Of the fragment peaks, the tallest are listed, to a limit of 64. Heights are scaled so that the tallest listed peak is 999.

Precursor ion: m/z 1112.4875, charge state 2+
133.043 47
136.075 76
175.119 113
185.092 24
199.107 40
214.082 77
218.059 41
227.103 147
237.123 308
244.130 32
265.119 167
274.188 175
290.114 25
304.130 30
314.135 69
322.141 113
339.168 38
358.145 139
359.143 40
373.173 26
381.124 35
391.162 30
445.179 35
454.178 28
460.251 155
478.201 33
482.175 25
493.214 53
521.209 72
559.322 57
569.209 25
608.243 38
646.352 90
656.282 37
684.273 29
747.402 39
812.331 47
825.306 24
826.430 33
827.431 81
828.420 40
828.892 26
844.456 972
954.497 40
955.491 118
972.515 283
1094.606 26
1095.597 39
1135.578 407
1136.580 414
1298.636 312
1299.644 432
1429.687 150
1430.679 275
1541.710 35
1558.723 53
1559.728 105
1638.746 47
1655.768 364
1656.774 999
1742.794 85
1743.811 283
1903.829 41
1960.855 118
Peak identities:
175.119,y1
274.188,y2
460.251,y4
559.322,y5
646.352,y6
747.402,y7
844.456,y8
972.515,y9
1135.578,y10
1298.636,y11
1429.687,y12
1558.723,y13
1655.768,y14
1742.794,y15
265.119,b2
322.141,b3
482.175,b4
569.209,b5
827.431,y8-NH3
954.497,y9-H2O
955.491,y9-NH3
1541.710,y13-NH3
1638.746,y14-NH3
304.130,b3-H2O
237.123,a2
454.178,a4
185.092,internal SP
199.107,internal PT
218.059,internal GC[Carbamidomethyl]
227.103,internal PE
244.130,internal SVG
314.135,internal SPE
358.145,internal PEM
373.173,internal SVGE
381.124,internal YGC[Carbamidomethyl]
445.179,internal SPEM
521.209,internal PEMY
684.273,internal PEMYY
812.331,internal PEMYYQ
133.043,imm. C(cam)
136.075,imm. Y
1136.580,y10 isotope
1299.644,y11 isotope
Best match: TYGC[Carbamidomethyl]SPEMYYQPTSVGEVR
ID confidence: 99%
Close rivals: n/a
Mods: carbamidomethylation on C4; Calculated mass: 2222.9613 Da; Explained intensity: 72%; Protein's organism: Mus musculus; Measured neutral mass: 2222.960 Da; Order not shown by the fragments: T1-Y2, G16-E17

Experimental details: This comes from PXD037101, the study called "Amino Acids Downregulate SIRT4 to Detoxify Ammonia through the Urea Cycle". Derived from Mus musculus. Sample conditions: material: liver; extract: carbamyl-lysine peptide immunoenrichment. Protein digestion was performed with trypsin. The instrument in this experiment was Orbitrap Fusion Lumos; ions were fragmented by HCD.